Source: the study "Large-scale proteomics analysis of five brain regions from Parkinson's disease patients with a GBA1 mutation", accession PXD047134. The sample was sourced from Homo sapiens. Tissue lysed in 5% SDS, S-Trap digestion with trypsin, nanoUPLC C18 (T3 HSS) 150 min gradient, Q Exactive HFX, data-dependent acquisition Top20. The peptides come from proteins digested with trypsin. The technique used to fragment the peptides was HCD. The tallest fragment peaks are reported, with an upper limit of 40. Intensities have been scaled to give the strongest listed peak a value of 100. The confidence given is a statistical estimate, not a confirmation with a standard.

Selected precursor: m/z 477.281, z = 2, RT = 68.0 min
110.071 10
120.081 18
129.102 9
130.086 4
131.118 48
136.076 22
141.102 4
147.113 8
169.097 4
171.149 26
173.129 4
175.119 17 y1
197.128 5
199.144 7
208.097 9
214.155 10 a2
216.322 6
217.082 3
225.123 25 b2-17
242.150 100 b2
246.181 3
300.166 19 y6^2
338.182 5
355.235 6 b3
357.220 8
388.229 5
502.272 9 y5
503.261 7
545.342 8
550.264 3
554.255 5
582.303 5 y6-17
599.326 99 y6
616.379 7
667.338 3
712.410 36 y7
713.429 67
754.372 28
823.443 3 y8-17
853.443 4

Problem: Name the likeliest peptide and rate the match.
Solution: LQLPGAAQR (99%)
Further peaks fit a co-eluting peptide: VVSLSEYR, charge 2, m/z 476.76; its peaks: 199.144: b2 | 338.182: y2 | 554.255: y4 | 667.338: y5 | 754.372: y6 | 853.443: y7